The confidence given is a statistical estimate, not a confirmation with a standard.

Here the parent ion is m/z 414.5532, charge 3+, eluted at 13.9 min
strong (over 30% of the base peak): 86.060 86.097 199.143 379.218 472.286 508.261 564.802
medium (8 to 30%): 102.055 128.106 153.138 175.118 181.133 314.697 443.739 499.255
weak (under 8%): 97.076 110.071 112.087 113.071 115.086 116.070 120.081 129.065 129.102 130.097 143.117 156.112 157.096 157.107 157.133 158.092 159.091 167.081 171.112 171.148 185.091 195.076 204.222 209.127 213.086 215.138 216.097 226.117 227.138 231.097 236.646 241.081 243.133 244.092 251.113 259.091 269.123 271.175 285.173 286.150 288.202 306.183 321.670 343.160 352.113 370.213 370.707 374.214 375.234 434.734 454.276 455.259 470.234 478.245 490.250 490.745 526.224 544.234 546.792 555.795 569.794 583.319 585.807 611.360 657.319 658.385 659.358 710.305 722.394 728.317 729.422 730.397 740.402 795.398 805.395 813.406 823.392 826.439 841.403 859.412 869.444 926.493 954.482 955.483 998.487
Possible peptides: {"[Acetyl]-ALEEERPSLR": "probable"}
Mods: acetylation on the N-terminus; Formula: C52H88N16O19; Theoretical neutral mass: 1240.6412 Da; Mass error: -2.7 ppm; Bond coverage: 9 of 9; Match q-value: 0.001; From protein: Ribonuclease inhibitor (Rnh1, Q91VI7); Protein positions: 444-453; Species: Mus musculus
Peak identities:
m/z 508.261: y8²⁺
m/z 86.060: a1
m/z 199.143: a2
m/z 564.802: y9²⁺
m/z 86.097: imm L/I
m/z 379.218: y6²⁺
m/z 472.286: y4
m/z 175.118: y1
m/z 443.739: y7²⁺
m/z 499.255: y8-H2O²⁺
m/z 314.697: y5²⁺
m/z 102.055: imm E
m/z 241.081: internal-EE-H2O
m/z 158.092: y1-NH3
m/z 740.402: y6-NH3
m/z 215.138: internal-LE-CO
m/z 434.734: y7-H2O²⁺
m/z 231.097: internal-EE-CO
m/z 112.087: imm R-NH3
m/z 227.138: b2
m/z 869.444: y7-NH3
m/z 611.360: y5-NH3
m/z 370.213: y6-H2O²⁺
m/z 243.133: internal-LE
m/z 236.646: y4²⁺
m/z 544.234: internal-EEER
m/z 375.234: y3
m/z 259.091: internal-EE
m/z 455.259: y4-NH3
m/z 998.487: y8-NH3
m/z 288.202: y2
m/z 306.183: y5-NH3²⁺
m/z 209.127: b2-H2O
m/z 454.276: y4-H2O
m/z 271.175: y2-NH3
m/z 555.795: y9-H2O²⁺
m/z 157.107: y1-H2O
m/z 167.081: internal-PS-H2O
m/z 370.707: y6-NH3²⁺
m/z 185.091: internal-PS
m/z 470.234: internal-ERPS
m/z 157.096: internal-PS-CO
m/z 286.150: internal-ER

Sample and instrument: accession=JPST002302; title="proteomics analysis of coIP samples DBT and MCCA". In terms of species, the sample is from Mus musculus. The sample: genotype: wild type; treatment: anti-MCCA antibody pull-down. The enzyme used for digestion was trypsin. MS instrument: Q Exactive | fragmentation: HCD.